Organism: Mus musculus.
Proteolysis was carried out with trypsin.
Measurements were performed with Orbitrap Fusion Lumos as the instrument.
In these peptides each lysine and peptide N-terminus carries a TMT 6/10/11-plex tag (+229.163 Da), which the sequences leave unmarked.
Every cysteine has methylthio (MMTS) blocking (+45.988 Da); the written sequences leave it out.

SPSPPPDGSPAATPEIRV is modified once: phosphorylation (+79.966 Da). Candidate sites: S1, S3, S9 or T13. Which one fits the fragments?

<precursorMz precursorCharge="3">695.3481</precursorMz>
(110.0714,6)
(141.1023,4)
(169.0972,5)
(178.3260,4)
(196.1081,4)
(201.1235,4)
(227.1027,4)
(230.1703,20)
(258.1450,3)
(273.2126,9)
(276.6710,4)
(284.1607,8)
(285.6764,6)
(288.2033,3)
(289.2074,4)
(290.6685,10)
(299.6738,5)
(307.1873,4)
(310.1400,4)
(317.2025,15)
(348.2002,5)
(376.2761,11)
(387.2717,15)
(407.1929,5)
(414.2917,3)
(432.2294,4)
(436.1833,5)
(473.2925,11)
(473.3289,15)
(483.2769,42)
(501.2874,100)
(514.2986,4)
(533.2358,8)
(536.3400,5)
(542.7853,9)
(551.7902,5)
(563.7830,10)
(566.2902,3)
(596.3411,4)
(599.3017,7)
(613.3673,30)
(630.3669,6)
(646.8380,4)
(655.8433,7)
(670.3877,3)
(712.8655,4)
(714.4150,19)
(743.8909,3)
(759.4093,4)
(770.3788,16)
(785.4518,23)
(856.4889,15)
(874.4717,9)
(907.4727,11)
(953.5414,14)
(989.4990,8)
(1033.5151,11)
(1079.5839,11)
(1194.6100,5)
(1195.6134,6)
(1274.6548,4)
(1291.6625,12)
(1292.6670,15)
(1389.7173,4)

y(6) at 714.4150, y(7) at 785.4518 and y(8) at 856.4889: consistent with S9, not with T13. For b(3) at 501.2874 and b(7) at 907.4727, S9 gives a match and placement on S3 gives none. The site that agrees with b(1) at 317.2025, b(3) at 501.2874 and b(7) at 907.4727 is S9 and not S1. The modification resides on S9; written in full, SPSPPPDGS(ph)PAATPEIRV.

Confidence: 99%
Peak identities:
- 501.29: b(3)
- 483.28: b(3)-H2O
- 613.37: y(5)
- 785.45: y(7)
- 230.17: tag ion
- 714.42: y(6)
- 387.27: y(3)
- 317.20: b(1)
- 856.49: y(8)
- 1292.67: y(13)-H3PO4 13C
- 953.54: y(9)
- 1291.66: y(13)-H3PO4
- 1033.52: b(9)-H3PO4
- 473.29: a(3)
- 1079.58: y(11)-H3PO4
- 907.47: b(7)
- 1195.61: y(12)-H3PO4 13C
- 1194.61: y(12)-H3PO4
- 169.10: internal PA
- 407.19: internal PPPD
- 227.10: internal PE
- 596.34: y(5)-NH3
- 307.19: y(5)++
- 289.21: a(1)
- 141.10: internal PA-CO
- 310.14: internal PPD